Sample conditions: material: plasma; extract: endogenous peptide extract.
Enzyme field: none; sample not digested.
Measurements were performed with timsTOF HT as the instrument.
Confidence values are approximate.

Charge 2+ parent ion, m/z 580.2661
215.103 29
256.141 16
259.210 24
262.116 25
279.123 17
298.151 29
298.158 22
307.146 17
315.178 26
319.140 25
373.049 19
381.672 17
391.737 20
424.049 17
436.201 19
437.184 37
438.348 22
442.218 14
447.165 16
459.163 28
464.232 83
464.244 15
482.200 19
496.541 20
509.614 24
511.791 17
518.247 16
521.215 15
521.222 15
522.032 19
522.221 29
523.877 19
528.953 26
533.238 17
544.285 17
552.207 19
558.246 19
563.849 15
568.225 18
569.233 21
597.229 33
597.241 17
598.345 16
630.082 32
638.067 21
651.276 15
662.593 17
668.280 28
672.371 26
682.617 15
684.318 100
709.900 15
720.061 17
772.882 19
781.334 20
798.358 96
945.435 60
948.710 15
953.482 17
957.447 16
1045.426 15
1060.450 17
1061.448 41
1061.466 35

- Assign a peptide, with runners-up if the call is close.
  VDFNGYWKM 99%

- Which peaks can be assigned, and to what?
  215.10 b2+; 319.14 internal FNG; 464.23 y3+; 482.20 internal FNGY; 521.22 internal NGYW; 522.22 y8-NH3++; 533.24 b5+; 684.32 y5+; 781.33 y6-NH3+; 798.36 y6+; 945.44 y7+; 1060.45 y8+

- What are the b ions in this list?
  b2 and b5.